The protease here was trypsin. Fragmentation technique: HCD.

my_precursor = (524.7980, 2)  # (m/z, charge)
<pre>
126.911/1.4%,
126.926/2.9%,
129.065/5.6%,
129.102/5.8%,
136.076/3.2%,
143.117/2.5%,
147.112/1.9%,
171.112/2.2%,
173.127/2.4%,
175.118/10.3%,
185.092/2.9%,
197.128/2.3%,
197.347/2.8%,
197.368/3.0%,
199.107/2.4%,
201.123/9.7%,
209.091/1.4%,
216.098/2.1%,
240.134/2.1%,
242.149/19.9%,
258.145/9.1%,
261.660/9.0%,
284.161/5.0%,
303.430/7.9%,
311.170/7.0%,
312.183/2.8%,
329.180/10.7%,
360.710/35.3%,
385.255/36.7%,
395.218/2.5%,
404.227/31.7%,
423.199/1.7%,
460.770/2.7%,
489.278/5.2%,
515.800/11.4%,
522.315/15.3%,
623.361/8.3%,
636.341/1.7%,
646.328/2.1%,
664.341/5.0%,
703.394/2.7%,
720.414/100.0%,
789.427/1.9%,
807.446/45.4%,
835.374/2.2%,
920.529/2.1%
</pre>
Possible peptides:
  AGLSPTHPIR, very high, 99%
Modifications: none; Chemical formula: C46H77N15O13; Precursor mass error: -1.0 ppm; Bonds covered: 8 of 9; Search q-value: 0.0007; Observed mass: 1047.581 Da; Order not fixed by the main ion series: P8-I9
Identified fragments: b2 (129.065), int GL-CO (143.117), int GL (171.112), int LS-CO (173.127), y1 (175.118), int SP (185.092), int PT (199.107), int LS (201.123), int GLS-H2O (240.134), b3 (242.149), int GLS (258.145), b4-H2O (311.170), y5²⁺ (312.183), b4 (329.180), y6²⁺ (360.710), y3 (385.255), y7-H2O²⁺ (395.218), y7²⁺ (404.227), int SPTH (423.199), y8²⁺ (460.770), y9²⁺ (489.278), y4 (522.315), y5 (623.361), a7 (636.341), b7-H2O (646.328), b7 (664.341), y6 (720.414), y7-H2O (789.427), y7 (807.446), y8 (920.529)